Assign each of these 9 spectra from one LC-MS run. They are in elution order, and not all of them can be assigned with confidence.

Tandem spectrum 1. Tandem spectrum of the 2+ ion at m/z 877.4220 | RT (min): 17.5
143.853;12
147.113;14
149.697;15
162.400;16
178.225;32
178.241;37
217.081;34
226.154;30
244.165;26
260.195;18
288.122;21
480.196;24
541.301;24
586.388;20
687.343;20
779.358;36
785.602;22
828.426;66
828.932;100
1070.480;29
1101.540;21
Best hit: SEAEEGEVRT(+79.97)PTKIK
How sure: 0.85
Peaks accounted for: prec-H3PO4 2+ M+1 = 828.93; prec-H3PO4 2+ = 828.43; b2 = 217.08; b10-H3PO4 = 1070.48; b3 = 288.12; y5 = 586.39; y2 = 260.20; y1 = 147.11

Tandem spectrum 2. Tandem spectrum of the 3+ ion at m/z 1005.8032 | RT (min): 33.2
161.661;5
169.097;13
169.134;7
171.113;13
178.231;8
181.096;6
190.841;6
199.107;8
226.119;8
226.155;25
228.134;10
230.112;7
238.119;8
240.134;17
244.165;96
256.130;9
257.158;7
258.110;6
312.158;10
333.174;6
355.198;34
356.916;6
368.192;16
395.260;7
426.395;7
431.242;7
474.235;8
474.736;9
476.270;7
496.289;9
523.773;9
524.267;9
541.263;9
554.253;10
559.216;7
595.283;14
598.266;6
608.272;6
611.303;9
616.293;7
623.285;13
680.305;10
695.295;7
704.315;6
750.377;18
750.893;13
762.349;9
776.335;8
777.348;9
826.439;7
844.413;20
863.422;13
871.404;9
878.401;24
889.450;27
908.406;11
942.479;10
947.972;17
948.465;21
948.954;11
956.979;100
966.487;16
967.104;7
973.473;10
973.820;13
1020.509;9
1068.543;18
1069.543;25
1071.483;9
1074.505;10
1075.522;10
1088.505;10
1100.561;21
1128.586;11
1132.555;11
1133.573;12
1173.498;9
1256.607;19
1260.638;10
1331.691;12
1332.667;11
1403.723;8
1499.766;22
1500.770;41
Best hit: TPGPPSSQGS(+79.97)PVDTQPAAQKDSSQTLEPK
How sure: 0.50
Other possibilities: TPGPPSS(+79.97)QGSPVDTQPAAQKDSSQTLEPK 0.15; TPGPPS(+79.97)SQGSPVDTQPAAQKDSSQTLEPK 0.15; T(+79.97)PGPPSSQGSPVDTQPAAQKDSSQTLEPK 0.05
Peaks accounted for (best match): y2 = 244.17; y3-H2O = 355.20; y8 = 889.45; y2-H2O = 226.16; b10-H3PO4 = 878.40; y14 = 1499.77; y14 2+ = 750.38; PAA internal = 240.13; QPAA internal = 368.19; a2 = 171.11; y12 = 1331.69; y11 = 1260.64; a3 = 228.13; b12-H3PO4 = 1074.51; PPSSQG internal = 554.25; b3 = 256.13; y19 2+ = 1020.51; PVDTQ internal = 541.26; PAAQK internal = 496.29; b2 = 199.11; b3-H2O = 238.12; b2-H2O = 181.10

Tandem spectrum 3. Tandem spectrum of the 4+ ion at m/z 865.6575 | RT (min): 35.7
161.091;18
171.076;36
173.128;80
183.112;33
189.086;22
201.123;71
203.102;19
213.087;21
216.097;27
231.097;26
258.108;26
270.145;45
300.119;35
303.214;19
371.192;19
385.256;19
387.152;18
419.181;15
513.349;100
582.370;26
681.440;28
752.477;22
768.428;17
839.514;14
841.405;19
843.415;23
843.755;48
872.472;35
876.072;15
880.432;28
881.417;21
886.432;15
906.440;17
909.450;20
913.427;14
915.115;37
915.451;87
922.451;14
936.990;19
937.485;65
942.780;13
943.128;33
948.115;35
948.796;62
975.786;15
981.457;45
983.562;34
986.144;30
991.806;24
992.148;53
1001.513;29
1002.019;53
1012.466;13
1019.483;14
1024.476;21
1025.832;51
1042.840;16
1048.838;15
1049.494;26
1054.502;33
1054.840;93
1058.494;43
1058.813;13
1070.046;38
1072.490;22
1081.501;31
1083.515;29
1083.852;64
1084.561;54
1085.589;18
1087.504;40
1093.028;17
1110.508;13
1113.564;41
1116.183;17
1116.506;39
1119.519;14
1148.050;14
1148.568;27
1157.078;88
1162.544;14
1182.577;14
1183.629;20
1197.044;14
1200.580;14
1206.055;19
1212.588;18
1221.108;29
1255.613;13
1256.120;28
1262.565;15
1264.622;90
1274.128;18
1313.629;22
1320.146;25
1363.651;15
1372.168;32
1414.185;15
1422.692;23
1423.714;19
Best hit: LSSTETSQSQSSHEEFRQEVTGSSAVS(+79.97)PIRK
How sure: 0.99
Peaks accounted for: y4 = 513.35; y12-NH3 = 1264.62; y21-H3PO4 2+ = 1157.08; a2 = 173.13; b2 = 201.12; y8 = 937.49; y18-H3PO4 2+ M+1 = 1002.02; y26 3+ = 981.46; b3-H2O = 270.15; y20-H3PO4 2+ = 1113.56; y19-H3PO4 2+ = 1070.05; y16-H3PO4 2+ = 872.47; y10-H3PO4 = 983.56; b2-H2O = 183.11; y25-H3PO4 2+ = 1372.17; y18-H3PO4 2+ = 1001.51; y22-H3PO4 2+ = 1221.11; y6-H3PO4 = 681.44; b10 = 1049.49; y5-H3PO4 = 582.37; y26-H3PO4 2+ = 1422.69; y23 2+ = 1313.63; y7-H3PO4 = 752.48; y27 3+ = 1024.48; b4-H2O = 371.19; y21 2+ = 1206.06; y17-H3PO4 2+ = 936.99; y2 = 303.21; y30 3+ = 1116.18; y23 3+ = 876.07; y11 = 1182.58; y20 2+ = 1162.54; y8-H3PO4 = 839.51; y21-H2O 2+ = 1197.04; y19-NH3 2+ = 1110.51

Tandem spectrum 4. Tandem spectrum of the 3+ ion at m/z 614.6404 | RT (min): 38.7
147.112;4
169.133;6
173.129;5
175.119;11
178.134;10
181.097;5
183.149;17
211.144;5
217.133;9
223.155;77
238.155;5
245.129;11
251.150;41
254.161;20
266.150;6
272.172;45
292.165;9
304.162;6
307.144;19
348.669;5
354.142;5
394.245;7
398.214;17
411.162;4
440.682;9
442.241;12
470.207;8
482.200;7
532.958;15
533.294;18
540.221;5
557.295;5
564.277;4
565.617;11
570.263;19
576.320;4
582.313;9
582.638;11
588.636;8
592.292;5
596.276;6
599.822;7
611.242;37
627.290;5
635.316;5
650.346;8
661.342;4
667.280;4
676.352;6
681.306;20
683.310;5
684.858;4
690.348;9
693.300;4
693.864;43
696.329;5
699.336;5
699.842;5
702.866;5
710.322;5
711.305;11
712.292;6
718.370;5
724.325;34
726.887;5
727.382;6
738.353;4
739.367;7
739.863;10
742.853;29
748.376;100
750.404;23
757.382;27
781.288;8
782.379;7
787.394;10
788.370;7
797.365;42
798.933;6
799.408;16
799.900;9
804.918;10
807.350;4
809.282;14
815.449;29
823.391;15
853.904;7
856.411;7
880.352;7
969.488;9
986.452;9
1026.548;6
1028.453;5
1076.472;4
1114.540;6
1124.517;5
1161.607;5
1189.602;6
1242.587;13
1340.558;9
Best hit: FPISTTKIS(+79.97)PKEEER
How sure: 0.95
Peaks accounted for: y12-H3PO4 2+ = 693.86; y12 2+ = 742.85; y13-H3PO4 2+ = 750.40; b2 = 245.13; y14 3+ = 565.62; y1 = 175.12; y6 = 787.39; a2 = 217.13; y5 = 690.35; y11-H3PO4 2+ = 650.35; y10-H3PO4 2+ = 599.82; y7-H3PO4 = 856.41; y14-H3PO4 2+ = 798.93; y2 = 304.16; y11 2+ M+1 = 699.84; y11 2+ = 699.34

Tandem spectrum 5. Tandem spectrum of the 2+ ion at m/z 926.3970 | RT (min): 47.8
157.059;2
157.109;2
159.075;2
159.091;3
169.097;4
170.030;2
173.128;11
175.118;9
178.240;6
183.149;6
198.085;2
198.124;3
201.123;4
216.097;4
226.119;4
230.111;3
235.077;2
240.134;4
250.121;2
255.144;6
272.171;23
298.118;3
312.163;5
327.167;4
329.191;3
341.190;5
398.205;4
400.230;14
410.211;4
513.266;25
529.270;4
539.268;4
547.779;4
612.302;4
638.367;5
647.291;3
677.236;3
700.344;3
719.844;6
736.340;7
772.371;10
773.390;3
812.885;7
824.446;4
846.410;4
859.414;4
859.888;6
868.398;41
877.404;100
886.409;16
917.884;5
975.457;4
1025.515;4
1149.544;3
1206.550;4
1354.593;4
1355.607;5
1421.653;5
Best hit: EWGGTES(+79.97)PRGWEAGPR
How sure: 0.99
Peaks accounted for: prec-H3PO4 2+ = 877.40; y9 2+ = 513.27; y2 = 272.17; y4 = 400.23; y7 = 772.37; y1 = 175.12; y15-H3PO4 2+ = 812.89; y14-H3PO4 2+ = 719.84; y2-NH3 = 255.14; prec-NH3 2+ = 917.88; y3-NH3 = 312.16; y11-H3PO4 2+ = 612.30; y10-H3PO4 2+ = 547.78; y5 = 529.27; GGT internal = 216.10; AGP internal = 226.12; y9 = 1025.52; immonium W = 159.09; b2-H2O = 298.12; y3 = 329.19; GT internal = 159.08; GGT-H2O internal = 198.09; y1-H2O = 157.11

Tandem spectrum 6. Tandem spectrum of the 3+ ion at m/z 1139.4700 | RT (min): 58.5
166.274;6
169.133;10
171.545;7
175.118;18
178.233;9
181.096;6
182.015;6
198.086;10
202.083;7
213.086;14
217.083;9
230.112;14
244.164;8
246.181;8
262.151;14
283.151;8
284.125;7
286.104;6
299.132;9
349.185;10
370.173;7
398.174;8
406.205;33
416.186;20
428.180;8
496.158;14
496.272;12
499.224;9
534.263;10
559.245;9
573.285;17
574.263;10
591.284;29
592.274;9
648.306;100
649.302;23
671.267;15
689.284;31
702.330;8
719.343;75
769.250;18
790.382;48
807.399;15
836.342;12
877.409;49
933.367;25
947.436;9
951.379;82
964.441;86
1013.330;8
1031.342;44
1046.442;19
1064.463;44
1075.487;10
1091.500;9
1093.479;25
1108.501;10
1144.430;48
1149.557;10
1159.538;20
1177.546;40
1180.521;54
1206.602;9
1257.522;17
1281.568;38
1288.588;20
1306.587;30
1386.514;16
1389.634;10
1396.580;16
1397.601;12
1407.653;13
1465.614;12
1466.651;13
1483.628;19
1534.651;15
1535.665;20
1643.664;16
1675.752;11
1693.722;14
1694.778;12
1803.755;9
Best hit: RGSDASDFDLLETQS(+79.97)AC(+57.02)SDTSESSAAGGQGSSR
How sure: 0.75
Other possibilities: RGSDASDFDLLET(+79.97)QSAC(+57.02)SDTSESSAAGGQGSSR 0.10; RGS(+79.97)DASDFDLLETQSAC(+57.02)SDTSESSAAGGQGSSR 0.10; RGSDAS(+79.97)DFDLLETQSAC(+57.02)SDTSESSAAGGQGSSR 0.05
Peaks accounted for (best match): y7 = 648.31; y11 = 964.44; b9 = 951.38; y8 = 719.34; y13 = 1180.52; y10 = 877.41; y9 = 790.38; b10 = 1064.46; b11 = 1177.55; y14 = 1281.57; y4 = 406.21; b7 = 689.28; b12 = 1306.59; y6 = 591.28; y12 = 1093.48; b9-H2O = 933.37; b4 = 416.19; b11-H2O = 1159.54; b12-H2O = 1288.59; b10-H2O = 1046.44; y16 = 1483.63; y1 = 175.12; y17 = 1643.66; y15 = 1396.58; b7-H2O = 671.27; TQ internal = 230.11; y2 = 262.15; b13 = 1407.65; b8 = 836.34; b16-H3PO4 = 1675.75; y12-H2O = 1075.49; b6 = 574.26; b13-H2O = 1389.63; a11 = 1149.56; y5 = 534.26; y3 = 349.19; DT internal = 217.08; b4-H2O = 398.17; b3-H2O = 283.15

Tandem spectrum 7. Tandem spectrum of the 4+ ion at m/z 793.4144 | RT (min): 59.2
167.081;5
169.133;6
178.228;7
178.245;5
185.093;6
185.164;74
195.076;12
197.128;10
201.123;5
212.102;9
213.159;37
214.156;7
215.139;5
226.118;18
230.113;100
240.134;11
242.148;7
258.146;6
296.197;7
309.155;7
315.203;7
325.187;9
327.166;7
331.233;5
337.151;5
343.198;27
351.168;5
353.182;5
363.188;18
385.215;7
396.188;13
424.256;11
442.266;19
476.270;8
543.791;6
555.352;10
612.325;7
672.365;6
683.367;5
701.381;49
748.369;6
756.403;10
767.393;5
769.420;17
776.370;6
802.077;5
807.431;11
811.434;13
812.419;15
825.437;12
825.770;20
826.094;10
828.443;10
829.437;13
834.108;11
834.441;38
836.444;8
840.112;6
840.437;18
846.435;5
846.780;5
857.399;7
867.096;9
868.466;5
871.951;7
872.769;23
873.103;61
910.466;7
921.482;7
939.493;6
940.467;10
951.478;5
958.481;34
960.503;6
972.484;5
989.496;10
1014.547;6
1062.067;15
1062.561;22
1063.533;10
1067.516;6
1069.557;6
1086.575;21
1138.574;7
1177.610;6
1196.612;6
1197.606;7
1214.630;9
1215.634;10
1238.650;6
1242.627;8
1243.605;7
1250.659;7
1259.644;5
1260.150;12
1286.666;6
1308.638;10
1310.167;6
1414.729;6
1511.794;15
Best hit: VITQIPGATS(+79.97)PGKVETPSLQKEQPQLSEK
How sure: 0.80
Other possibilities: VITQIPGAT(+79.97)SPGKVETPSLQKEQPQLSEK 0.10
Peaks accounted for (best match): GAT internal = 230.11; a2 = 185.16; y24 3+ M+1 = 873.10; y6 = 701.38; b2 = 213.16; y8 = 958.48; ITQ internal = 343.20; y24 3+ = 872.77; y19 2+ M+1 = 1062.56; y9 = 1086.58; b4 = 442.27; PGA internal = 226.12; y3 = 363.19; y13 = 1511.79; y19 2+ = 1062.07; y7-NH3 = 812.42; y7-H2O = 811.43; y7 = 829.44; y24-H3PO4 2+ M+1 = 1260.15; b4-H2O = 424.26; y13 2+ = 756.40; y24 2+ = 1308.64; b5 = 555.35; y10 M+1 = 1215.63; y8-H2O = 940.47; y10 = 1214.63; ITQ-H2O internal = 325.19; GAT-H2O internal = 212.10; y4 = 476.27; PGAT internal = 327.17; y25 3+ = 910.47; y10-NH3 = 1197.61; b3-H2O = 296.20; y9-NH3 = 1069.56; y12 = 1414.73; y2-H2O = 258.15; y10-H2O = 1196.61; y9 2+ = 543.79; y6-H2O = 683.37; y24-H3PO4 2+ = 1259.64

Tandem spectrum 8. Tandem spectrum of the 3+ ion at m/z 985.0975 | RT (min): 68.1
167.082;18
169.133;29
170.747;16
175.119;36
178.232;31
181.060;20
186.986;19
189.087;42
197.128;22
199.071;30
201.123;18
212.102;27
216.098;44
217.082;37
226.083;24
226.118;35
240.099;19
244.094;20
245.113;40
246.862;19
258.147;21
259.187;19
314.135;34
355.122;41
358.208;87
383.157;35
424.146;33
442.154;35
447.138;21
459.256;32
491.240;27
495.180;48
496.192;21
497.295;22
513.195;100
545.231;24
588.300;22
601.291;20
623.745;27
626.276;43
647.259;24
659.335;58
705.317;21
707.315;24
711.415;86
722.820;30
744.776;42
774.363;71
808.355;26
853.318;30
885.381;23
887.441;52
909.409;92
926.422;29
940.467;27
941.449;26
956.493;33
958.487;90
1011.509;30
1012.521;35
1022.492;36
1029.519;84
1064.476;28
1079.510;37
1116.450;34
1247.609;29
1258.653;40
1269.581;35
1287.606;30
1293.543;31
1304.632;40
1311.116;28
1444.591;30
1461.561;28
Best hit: LPS(+79.97)VSDENENQLAGDGPAGLTTSEGAMGR
How sure: 0.45
Other possibilities: LPSVS(+79.97)DENENQLAGDGPAGLTTSEGAMGR 0.45
Peaks accounted for (best match): y9 = 909.41; y17 2+ = 774.36; y14 = 1304.63; y11 = 1079.51; y10 = 1022.49; y1 = 175.12; y14-NH3 = 1287.61; y13 = 1247.61; y22-H2O 2+ = 1064.48; y5 = 491.24; y8 = 808.36; y7 = 707.32

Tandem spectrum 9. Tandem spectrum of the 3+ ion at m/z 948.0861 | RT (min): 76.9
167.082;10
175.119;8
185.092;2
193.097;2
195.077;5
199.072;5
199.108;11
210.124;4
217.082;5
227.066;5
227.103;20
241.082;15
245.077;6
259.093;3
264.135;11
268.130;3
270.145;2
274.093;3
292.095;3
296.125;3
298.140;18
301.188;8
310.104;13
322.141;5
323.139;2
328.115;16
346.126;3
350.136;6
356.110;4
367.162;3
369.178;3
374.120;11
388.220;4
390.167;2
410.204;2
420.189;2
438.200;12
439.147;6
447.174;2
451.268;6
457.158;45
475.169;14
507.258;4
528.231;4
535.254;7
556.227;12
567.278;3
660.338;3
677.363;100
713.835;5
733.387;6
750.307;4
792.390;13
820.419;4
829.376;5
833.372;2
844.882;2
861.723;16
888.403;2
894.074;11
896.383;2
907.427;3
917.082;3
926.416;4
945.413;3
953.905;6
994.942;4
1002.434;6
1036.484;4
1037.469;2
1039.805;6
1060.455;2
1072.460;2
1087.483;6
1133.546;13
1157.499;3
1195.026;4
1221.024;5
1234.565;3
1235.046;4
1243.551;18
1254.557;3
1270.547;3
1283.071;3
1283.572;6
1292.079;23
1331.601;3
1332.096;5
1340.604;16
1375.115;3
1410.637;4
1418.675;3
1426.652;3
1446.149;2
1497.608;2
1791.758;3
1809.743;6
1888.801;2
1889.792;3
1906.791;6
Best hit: GYSYFTGSSPPLS(+79.97)PSTPSESPTFSPGK
How sure: 0.25
Other possibilities: GYSY(+79.97)FTGSSPPLSPSTPSESPTFSPGK 0.20; GYSYFTGSS(+79.97)PPLSPSTPSESPTFSPGK 0.15; GY(+79.97)SYFTGSSPPLSPSTPSESPTFSPGK 0.15
Peaks accounted for (best match): y11 = 1133.55; y3 = 301.19; y7 = 733.39; y8 = 820.42; y4 = 388.22; y10 = 1036.48; y14 = 1418.68; y11 2+ = 567.28; a2 = 193.10

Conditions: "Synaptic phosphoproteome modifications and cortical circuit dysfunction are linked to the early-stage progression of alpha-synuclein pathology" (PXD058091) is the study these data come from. Biological source: Mus musculus. Conditions of this sample: strain: C57; material: sensorimotor cortex homogenate; treatment: alpha-synuclein preformed fibrils; time: 3 months post-injection; extract: phosphopeptide enrichment (PolyMAC). Proteins were cut into peptides with trypsin. Instrument used: Orbitrap Fusion Lumos. Fragmentation used: HCD.